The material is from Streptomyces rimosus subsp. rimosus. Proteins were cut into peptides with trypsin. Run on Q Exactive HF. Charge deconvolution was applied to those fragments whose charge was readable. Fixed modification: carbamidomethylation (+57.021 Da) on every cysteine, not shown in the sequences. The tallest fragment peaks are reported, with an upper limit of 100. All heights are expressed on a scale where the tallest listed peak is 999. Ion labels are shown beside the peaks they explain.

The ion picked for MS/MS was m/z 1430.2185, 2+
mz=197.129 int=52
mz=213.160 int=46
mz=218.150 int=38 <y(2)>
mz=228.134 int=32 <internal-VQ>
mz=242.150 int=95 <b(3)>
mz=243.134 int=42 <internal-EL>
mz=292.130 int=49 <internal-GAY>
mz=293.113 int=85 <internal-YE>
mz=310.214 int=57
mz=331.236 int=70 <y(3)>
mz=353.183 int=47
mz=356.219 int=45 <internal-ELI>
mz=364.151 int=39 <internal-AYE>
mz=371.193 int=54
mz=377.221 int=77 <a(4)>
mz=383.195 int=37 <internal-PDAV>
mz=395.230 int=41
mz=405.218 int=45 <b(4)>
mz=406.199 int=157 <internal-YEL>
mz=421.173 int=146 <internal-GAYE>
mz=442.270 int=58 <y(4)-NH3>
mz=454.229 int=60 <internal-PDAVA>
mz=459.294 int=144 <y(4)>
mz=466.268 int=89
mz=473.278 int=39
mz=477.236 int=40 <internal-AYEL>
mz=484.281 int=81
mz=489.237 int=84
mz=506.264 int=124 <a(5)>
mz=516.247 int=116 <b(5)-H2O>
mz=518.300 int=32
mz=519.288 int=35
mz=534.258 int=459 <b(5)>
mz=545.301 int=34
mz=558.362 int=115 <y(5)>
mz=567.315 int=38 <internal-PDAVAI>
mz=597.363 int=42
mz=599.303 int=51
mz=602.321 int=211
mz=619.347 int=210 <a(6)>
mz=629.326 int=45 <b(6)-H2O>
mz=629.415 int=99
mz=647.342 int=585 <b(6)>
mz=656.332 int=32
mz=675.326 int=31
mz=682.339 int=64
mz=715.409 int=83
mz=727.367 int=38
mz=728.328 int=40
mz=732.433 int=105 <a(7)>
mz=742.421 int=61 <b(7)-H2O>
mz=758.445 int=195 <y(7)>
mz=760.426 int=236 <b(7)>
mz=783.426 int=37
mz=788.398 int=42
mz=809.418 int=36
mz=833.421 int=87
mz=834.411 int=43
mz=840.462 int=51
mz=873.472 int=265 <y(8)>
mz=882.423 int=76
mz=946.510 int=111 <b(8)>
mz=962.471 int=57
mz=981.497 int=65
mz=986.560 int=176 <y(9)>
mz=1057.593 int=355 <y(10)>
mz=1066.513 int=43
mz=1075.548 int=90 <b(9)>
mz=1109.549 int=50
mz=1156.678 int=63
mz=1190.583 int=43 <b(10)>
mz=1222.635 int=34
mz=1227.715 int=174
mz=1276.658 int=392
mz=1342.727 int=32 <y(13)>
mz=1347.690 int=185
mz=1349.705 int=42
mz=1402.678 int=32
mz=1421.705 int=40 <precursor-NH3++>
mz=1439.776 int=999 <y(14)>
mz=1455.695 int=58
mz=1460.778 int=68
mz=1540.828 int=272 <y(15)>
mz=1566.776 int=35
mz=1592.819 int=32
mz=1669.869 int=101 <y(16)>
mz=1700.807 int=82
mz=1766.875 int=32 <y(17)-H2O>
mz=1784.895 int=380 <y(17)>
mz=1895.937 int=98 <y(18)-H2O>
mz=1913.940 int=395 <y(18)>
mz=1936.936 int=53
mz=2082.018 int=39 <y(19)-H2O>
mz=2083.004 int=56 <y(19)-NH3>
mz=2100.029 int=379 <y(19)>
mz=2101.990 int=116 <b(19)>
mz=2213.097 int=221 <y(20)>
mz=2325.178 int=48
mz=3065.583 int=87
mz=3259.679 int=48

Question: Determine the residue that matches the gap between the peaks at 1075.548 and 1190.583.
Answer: The gap equals 115.035 and corresponds to aspartate (D), which has a residue mass of 115.027.

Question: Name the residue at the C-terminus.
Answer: Lysine (K).

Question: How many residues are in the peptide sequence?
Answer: 26 amino acid residues.

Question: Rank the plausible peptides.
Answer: LGAYELIWEDETPDAVAIDEAVQLAK, probability 99%